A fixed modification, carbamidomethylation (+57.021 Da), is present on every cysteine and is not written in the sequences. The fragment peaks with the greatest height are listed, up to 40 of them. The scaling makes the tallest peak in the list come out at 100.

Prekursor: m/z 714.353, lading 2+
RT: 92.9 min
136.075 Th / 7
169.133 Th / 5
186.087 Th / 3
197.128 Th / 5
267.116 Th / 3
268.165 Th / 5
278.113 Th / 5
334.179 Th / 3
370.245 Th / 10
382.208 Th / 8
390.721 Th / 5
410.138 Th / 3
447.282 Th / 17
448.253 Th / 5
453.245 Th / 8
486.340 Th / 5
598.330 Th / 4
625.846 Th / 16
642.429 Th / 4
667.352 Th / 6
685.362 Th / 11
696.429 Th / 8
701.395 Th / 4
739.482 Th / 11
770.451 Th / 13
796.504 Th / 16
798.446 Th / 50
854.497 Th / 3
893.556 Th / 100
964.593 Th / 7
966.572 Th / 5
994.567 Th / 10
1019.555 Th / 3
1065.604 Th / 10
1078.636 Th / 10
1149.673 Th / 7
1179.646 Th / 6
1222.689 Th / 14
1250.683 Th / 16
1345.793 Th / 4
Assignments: y10 = 1019.555, b2 = 278.113, y4-H2O = 370.245, imm(Y) = 136.075
Match: YNMGNSLLM(+15.99)IGAK
Estimated confidence: 55%
Looks chimeric with: RELAQSLPVANAPGPGVIVVR [z=3] - y4 = 486.340, b5 = 598.330, y6 = 642.429, b6 = 685.362, y7 = 739.482, y8 = 796.504, b7 = 798.446, y9 = 893.556, y10 = 964.593, b9 = 994.567, b10 = 1065.604, y11 = 1078.636, y12 = 1149.673, b11 = 1179.646, b12 = 1250.683, y14 = 1345.793

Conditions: Conditions of this sample: organism: Homo sapiens; method: Orbitrap Fusion Lumos, trypsin digest, EThcD. Proteins were cut into peptides with trypsin. Fragmentation was done with HCD.